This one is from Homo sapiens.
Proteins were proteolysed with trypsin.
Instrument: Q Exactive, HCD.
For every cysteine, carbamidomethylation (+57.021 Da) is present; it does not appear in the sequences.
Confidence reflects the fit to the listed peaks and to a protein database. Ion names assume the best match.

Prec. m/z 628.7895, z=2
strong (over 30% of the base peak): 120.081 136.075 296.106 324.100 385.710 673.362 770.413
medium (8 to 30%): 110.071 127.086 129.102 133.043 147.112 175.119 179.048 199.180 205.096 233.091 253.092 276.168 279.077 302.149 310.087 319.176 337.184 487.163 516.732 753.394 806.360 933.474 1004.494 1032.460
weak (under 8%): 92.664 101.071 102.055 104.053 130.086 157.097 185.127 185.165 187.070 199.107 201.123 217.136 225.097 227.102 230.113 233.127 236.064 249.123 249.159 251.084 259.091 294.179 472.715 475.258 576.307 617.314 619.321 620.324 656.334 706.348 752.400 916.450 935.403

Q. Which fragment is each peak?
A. 175.119 = y1 +R, 475.258 = y4 +SVN, 576.307 = y5 +T, 673.362 = y6 +P, 337.184 = y6²⁺, 770.413 = y7 +P, 385.710 = y7²⁺, 933.474 = y8 +Y, 324.100 = b2 +CY, 487.163 = b3 +Y, 656.334 = y6-NH3, 752.400 = y7-H2O, 753.394 = y7-NH3, 916.450 = y8-NH3, 133.043 = a1, 296.106 = a2, 199.107 = internal PT, 136.075 = immonium Y

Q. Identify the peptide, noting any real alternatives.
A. CYYPPTSVNR 99%

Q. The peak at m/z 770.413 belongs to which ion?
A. At m/z 770.413 the ion is y7, which denotes the last 7 residues (PPTSVNR), charge 1+.